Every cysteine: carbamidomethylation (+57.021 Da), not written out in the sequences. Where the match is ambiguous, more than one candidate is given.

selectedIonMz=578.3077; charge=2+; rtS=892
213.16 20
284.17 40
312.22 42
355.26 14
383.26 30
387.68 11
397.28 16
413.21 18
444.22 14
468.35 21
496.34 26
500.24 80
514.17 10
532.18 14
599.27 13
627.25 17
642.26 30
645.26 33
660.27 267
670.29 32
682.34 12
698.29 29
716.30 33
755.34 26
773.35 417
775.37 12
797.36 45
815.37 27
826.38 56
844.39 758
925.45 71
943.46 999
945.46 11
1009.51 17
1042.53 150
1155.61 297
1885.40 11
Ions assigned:
943.46	y8
844.39	y7
773.35	y6
1155.61	precursor
660.27	y5
1042.53	y9
500.24	y4
925.45	y8-H2O
826.38	y7-H2O
312.22	b3
284.17	y2
642.26	y5-H2O
383.26	b4
496.34	b5
755.34	y6-H2O
468.35	a5
213.16	b2
413.21	y3
1009.51	b9
514.17	internal-CSEH
Rank 1: LVVALCSEHK
Certainty: 99%
Formula: C50H86N14O15S | Error: -9.5 ppm | Matched intensity: 91% | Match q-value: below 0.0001 | Source protein: 40S ribosomal protein S12 (PDIGIT_LOCUS6139, A0A9W4UF03) | Protein positions: 81-90 | Taxon: Periconia digitata | Measured neutral mass: 1154.601 Da

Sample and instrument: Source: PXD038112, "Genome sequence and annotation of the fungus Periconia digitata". The sample was taken from Periconia digitata. The sample: strain: Y3 (CNCM I-4278); material: mycelium. The digesting enzyme was trypsin. For these measurements the instrument was timsTOF Pro.